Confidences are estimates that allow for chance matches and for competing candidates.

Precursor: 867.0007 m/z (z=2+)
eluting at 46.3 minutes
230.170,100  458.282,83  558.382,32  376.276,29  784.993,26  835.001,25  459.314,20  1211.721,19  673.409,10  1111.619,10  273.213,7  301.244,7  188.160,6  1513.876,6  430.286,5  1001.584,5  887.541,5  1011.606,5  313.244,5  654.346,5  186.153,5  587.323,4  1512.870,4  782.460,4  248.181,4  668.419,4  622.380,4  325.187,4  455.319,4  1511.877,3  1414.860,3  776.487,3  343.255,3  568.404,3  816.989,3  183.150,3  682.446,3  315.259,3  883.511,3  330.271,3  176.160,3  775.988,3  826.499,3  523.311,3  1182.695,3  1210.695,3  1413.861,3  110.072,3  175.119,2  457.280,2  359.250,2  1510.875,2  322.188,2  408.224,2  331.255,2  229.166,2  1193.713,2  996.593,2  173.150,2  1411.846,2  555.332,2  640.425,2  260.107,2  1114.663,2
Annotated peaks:
376.276 → y1 +K[TMT6plex]
523.311 → y2 +M[Oxidation]
622.380 → y3 +V
458.282 → b1 +[TMT6plex]-K[Succinyl]
555.332 → b2 +P
668.419 → b3 +L
782.460 → b4 +N
883.511 → b5 +T
996.593 → b6 +L
1111.619 → b7 +D
1210.695 → b8 +V
359.250 → y1-NH3
459.314 → y2-CH4SO
558.382 → y3-CH4SO
673.409 → y4-CH4SO
887.541 → y6-CH4SO
1001.584 → y7-CH4SO
1114.663 → y8-CH4SO
1211.721 → y9-CH4SO
430.286 → a1
640.425 → a3
1182.695 → a8
835.001 → prec-CH4SO++
325.187 → internal-PLN
654.346 → internal-PLNTLD
230.170 → tag ion
Proposed peptide: [TMT6plex]-K[Succinyl]PLNTLDVM[Oxidation]K[TMT6plex] - 0.90
Elemental formula: C71[13C]8H135N15[15N]2O23S | Calculated monoisotopic mass: 1731.9847 Da | Precursor error: +1.3 ppm | Share of listed intensity explained: 72% | Bond coverage: 9 of 9 | Protein: Synaptopodin-2 (Synpo2, Q91YE8) | Protein positions: 950-959

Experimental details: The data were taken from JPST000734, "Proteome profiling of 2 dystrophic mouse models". Taxonomy: Mus musculus. Sample conditions: strain: C57BL/6 background; material: tibialis anterior muscle; health: mixed: healthy and Duchenne muscular dystrophy models; time: 16 weeks of age; multiplexed genotypes: wild type, mdx, mdx52 (3 mice each); fraction: IEF fraction 40. Digestion protease: trypsin. Which instrument and fragmentation? Q Exactive and HCD.